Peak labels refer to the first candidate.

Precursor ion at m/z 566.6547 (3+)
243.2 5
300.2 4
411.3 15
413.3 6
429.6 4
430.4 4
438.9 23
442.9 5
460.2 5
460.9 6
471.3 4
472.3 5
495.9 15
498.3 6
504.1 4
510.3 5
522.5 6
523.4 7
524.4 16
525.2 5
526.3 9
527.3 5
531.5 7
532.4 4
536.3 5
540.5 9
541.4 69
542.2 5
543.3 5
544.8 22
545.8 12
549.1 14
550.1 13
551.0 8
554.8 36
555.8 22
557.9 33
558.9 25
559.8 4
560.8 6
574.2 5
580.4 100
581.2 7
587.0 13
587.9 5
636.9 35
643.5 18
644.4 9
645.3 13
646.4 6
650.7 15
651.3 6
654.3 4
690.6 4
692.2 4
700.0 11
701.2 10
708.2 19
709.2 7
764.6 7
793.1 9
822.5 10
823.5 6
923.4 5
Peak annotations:
300.2 b3
413.3 b4
438.9 y9++
495.9 b10++
524.4 b11++
526.3 b5
587.0 y12++
643.5 y13++
651.3 y6
654.3 b6
700.0 y14++
708.2 y7
709.2 y7 isotope
764.6 y15++
793.1 y16++
822.5 b8
823.5 b8 isotope
Leading candidate: LGELLKPAPAGSTQTSK (99%)
Modifications: none
Molecular formula: C74H128N20O25
Error: +3.7 ppm
Backbone bonds with an ion: 9 of 16

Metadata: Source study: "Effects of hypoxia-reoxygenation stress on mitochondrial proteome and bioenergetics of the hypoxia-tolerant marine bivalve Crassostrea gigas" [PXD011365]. The sample derives from Magallana gigas. The study asks how hypoxia-reoxygenation stress changes mitochondrial function and the mitochondrial proteome and phosphoproteome of the hypoxia-tolerant Pacific oyster. Gill mitochondria from oysters exposed to normoxia (control), 24 h hypoxia, or hypoxia followed by 1 h reoxygenation were analysed. Total mitochondrial proteome (n=3 per condition) and phosphoprotein-enriched fractions (n=5 per condition) were measured. Experimental condition: material: gill mitochondria; extract: phosphoprotein-enriched mitochondrial proteins. The proteins had been digested by trypsin. MS2 resolution: low (0.5 m/z tolerance).